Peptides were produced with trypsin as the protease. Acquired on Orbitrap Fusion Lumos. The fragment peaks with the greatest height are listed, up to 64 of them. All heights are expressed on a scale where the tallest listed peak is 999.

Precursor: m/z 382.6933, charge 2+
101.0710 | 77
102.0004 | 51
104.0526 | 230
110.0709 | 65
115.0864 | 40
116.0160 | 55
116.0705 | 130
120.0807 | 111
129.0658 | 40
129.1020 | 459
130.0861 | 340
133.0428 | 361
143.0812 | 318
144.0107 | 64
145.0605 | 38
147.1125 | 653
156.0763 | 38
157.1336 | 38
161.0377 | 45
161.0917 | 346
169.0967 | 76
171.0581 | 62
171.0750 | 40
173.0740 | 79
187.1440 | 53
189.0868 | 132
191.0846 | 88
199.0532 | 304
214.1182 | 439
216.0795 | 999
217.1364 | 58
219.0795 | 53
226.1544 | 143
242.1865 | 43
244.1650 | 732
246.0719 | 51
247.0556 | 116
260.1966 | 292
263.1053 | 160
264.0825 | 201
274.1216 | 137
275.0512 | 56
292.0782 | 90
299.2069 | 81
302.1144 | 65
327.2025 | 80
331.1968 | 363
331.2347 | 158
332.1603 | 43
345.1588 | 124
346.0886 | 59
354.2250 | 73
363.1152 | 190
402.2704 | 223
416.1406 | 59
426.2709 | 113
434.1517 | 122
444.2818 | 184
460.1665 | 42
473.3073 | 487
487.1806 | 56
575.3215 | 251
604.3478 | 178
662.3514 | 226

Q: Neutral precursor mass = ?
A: The m/z less the proton mass (1.00728), all multiplied by 2, is 763.372 Da.

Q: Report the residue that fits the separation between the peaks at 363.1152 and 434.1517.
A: The residue matching the gap of 71.0365 is alanine (A), residue mass 71.0371.

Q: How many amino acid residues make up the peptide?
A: 7 residues.

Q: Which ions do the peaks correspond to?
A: 104.0526 imm. M, 129.1020 y1-H2O, 130.0861 y1-NH3, 133.0428 a1, 147.1125 y1, 214.1182 int. AAA, 242.1865 y2-H2O, 260.1966 y2, 264.0825 a2, 274.1216 int. MAA, 292.0782 b2, 327.2025 int. AAAL, 331.2347 y3, 345.1588 int. MAAA, 363.1152 b3, 402.2704 y4, 416.1406 b4-H2O, 434.1517 b4, 473.3073 y5, 487.1806 b5-H2O, 604.3478 y6

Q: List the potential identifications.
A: C[Carbamidomethyl]MAAALK
Reliability: 0.99